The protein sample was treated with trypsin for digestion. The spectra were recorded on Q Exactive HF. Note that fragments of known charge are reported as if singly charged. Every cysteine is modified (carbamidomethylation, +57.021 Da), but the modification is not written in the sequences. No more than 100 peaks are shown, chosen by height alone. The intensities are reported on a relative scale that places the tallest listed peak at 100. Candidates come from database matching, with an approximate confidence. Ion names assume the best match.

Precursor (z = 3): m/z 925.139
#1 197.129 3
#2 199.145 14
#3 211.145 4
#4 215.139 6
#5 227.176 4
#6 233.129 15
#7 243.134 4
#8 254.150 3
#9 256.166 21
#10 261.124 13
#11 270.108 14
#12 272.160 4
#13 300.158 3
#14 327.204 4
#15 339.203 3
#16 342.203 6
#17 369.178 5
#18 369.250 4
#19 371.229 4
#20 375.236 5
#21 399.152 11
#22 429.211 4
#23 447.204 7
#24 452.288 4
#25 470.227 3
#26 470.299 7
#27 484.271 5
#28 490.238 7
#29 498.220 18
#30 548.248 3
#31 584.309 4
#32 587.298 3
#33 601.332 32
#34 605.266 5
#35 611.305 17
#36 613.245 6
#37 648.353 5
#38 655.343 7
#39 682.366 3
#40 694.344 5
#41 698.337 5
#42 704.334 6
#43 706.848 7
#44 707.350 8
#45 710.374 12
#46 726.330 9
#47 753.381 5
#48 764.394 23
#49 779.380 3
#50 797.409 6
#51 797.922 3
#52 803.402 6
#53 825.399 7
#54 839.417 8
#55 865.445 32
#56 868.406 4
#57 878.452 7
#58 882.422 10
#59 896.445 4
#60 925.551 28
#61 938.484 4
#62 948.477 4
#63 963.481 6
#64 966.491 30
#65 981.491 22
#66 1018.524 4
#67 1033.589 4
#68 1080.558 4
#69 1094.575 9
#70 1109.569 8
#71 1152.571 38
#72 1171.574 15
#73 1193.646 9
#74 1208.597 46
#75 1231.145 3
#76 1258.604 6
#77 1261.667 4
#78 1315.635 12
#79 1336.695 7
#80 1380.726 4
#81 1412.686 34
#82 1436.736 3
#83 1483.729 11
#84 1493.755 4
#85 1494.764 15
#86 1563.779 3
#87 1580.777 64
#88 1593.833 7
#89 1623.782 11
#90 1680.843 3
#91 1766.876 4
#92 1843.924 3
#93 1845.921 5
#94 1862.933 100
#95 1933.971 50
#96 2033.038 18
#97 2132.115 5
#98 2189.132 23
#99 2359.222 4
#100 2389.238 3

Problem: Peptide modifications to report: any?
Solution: No modification to report.

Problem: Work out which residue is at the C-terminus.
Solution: R (arginine).

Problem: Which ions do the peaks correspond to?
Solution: 1580.78 y13 | 1152.57 y9 | 1412.69 y11 | 601.33 y5 | 865.45 y7 | 966.49 y8 | 764.39 y6 | 981.49 b10 | 256.17 b3 | 498.22 int. PGDEV | 611.31 int. PGDEVI | 270.11 int. DPG | 1315.64 y10 | 1483.73 y12 | 399.15 int. PGDE | 882.42 b9 | 1094.58 b11 | 1193.65 b12 | 707.35 y11(2+) 13C | 706.85 y11(2+) | 447.20 int. PYW | 342.20 int. ILD | 963.48 b10-H2O | 698.34 y11-NH3(2+) | 375.24 y3 | 753.38 b8 | 584.31 y5-NH3 | 369.25 b4 | 948.48 y8-H2O | 429.21 int. PAPY | 548.25 int. PYWT

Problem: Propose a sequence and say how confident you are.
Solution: AAILDPGDEVIVPAPYWTTYPESIR
Probability: 99%

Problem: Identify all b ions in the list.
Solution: b3, b4, b8, b9, b10, b11 and b12.

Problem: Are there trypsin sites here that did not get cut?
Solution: The peptide contains none.

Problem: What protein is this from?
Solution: Aminotransferase (SRIMR7_22210, A0ABY3Z8T3), residues 124 to 148.